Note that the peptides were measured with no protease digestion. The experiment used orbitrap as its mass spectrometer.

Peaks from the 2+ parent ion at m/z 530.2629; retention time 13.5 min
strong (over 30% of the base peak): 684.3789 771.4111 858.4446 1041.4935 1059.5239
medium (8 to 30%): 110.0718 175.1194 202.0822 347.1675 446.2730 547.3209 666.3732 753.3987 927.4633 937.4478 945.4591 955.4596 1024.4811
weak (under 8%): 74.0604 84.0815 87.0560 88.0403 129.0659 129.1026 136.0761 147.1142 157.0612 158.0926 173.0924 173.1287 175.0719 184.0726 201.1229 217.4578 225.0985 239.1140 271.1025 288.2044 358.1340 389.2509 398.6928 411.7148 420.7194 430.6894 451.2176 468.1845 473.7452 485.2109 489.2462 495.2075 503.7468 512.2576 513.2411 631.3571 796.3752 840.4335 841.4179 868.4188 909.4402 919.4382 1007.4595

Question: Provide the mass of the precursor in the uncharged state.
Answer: Mass (neutral) 1058.511 Da, computed as (m/z − 1.00728) × 2.

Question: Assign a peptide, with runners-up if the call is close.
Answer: NSSSHTGTLR 99%

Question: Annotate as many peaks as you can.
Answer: [(1059.5239, "precursor"), (858.4446, "y8"), (684.3789, "y6"), (771.4111, "y7"), (547.3209, "y5"), (446.2730, "y4"), (202.0822, "b2"), (175.1194, "y1"), (110.0718, "imm H"), (666.3732, "y6-H2O"), (753.3987, "y7-H2O"), (927.4633, "y9-H2O"), (157.0612, "SS-H2O internal"), (87.0560, "a1"), (420.7194, "y8-H2O++"), (271.1025, "b3-H2O"), (225.0985, "SH internal"), (840.4335, "y8-H2O"), (239.1140, "HT internal"), (184.0726, "b2-H2O"), (288.2044, "y2"), (358.1340, "b4-H2O"), (389.2509, "y3"), (158.0926, "y1-NH3"), (175.0719, "SS internal"), (841.4179, "y8-NH3"), (74.0604, "imm T")]

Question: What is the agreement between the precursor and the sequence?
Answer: With a calculated m/z of 530.2625, the error comes to +0.7 ppm.

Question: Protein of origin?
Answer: Tyrosine-protein kinase Fyn (FYN, P06241), residues 68 to 77.